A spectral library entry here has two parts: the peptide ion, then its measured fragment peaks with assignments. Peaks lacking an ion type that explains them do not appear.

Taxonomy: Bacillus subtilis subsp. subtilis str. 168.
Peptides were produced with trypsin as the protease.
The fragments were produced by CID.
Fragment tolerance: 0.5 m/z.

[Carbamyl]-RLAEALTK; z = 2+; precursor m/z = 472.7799
147.1 / 3.4 = y1+
230.2 / 9.9 = y2-H2O+
248.1 / 8.5 = y2+
432.3 / 13.4 = y4+
433.4 / 2.9 = y4+ iso1
464.2 / 100.0 = p-H2O++
513.3 / 12.6 = b4+
514.4 / 2.8 = b4+ iso1
584.3 / 8.8 = b5+
585.4 / 2.8 = b5+ iso1
632.3 / 2.6 = y6+
680.4 / 8.4 = b6-NH3+
681.5 / 3.4 = b6-NH3+ iso1
697.4 / 28.8 = b6+
698.4 / 6.9 = b6+ iso1
745.5 / 4.8 = y7+
781.5 / 7.2 = b7-NH3+
798.5 / 17.2 = b7+
799.5 / 5.5 = b7+ iso1
How sure: high, 90%